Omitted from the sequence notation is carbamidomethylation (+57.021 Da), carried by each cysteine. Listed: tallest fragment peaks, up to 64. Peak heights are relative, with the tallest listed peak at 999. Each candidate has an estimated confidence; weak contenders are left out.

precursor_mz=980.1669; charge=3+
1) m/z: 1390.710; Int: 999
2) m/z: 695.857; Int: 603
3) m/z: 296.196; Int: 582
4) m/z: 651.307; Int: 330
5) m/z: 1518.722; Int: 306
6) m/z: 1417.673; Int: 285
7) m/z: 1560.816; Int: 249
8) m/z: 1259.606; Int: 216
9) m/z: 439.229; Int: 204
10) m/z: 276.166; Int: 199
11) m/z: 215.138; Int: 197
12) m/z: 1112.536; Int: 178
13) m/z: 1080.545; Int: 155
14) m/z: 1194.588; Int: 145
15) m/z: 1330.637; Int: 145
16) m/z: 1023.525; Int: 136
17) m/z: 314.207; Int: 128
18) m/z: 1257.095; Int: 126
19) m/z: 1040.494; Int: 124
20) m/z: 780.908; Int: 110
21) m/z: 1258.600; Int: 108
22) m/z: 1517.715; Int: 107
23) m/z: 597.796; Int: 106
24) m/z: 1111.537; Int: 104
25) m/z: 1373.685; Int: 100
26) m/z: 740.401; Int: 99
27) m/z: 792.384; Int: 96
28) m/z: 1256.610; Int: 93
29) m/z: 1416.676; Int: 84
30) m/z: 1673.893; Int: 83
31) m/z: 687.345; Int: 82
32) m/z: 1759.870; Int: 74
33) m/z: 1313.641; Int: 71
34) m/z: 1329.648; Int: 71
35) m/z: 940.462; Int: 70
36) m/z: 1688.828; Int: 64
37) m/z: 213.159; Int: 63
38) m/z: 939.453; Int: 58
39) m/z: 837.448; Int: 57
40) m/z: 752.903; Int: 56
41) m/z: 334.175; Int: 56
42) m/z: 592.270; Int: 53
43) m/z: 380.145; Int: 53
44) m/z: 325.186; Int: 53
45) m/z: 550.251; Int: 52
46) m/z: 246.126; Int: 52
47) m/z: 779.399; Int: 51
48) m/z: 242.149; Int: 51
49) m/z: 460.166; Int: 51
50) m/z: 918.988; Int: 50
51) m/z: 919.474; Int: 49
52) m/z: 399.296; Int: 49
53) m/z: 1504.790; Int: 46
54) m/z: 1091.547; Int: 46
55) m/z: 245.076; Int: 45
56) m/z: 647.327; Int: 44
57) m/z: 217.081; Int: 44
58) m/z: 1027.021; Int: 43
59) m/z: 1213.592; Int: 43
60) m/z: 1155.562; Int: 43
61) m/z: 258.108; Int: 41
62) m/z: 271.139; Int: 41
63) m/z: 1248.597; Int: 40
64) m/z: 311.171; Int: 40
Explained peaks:
- 439.229: y(3)
- 651.307: y(5)
- 779.399: y(6)
- 1023.525: y(8)
- 1080.545: y(9)
- 1194.588: y(10)
- 597.796: y(10) 2+
- 647.327: y(11) 2+
- 1390.710: y(12)
- 695.857: y(12) 2+
- 1560.816: y(14)
- 780.908: y(14) 2+
- 1673.893: y(15)
- 837.448: y(15) 2+
- 918.988: y(16) 2+
- 1027.021: y(18) 2+
- 1155.562: y(20) 2+
- 1256.610: y(22) 2+
- 215.138: b(2)
- 314.207: b(3)
- 1373.685: y(12)-NH3
- 687.345: y(12)-NH3 2+
- 296.196: b(3)-H2O
- 1417.673: b(13)-H2O
- 213.159: internal-VL
- 217.081: internal-SE
- 245.076: internal-DE
- 258.108: internal-EQ
- 271.139: internal-VNG
- 311.171: internal-PVN
- 334.175: internal-YIG
- 380.145: internal-SEY
- 460.166: internal-SDEQ
Candidate: LTVLSDEQSEYIGIPVNGPFKPDTYR 99%
Mods: none
Formula: C133H204N32O43
Monoisotopic mass: 2937.4760 Da
Precursor mass error: +1.0 ppm
Matched intensity: 65%
Bond coverage: 16 of 25
Protein's organism: Phaeodactylum tricornutum
Residues the ladder does not order: L1-T2, S5-D6, E7-Q8, S9-E10, G13-I14, P19-F20, P22-D23, T24-R26

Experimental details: This one is from Phaeodactylum tricornutum. Conditions of this sample: material: cells. Proteins were digested with trypsin. For these measurements the instrument was Q Exactive Plus.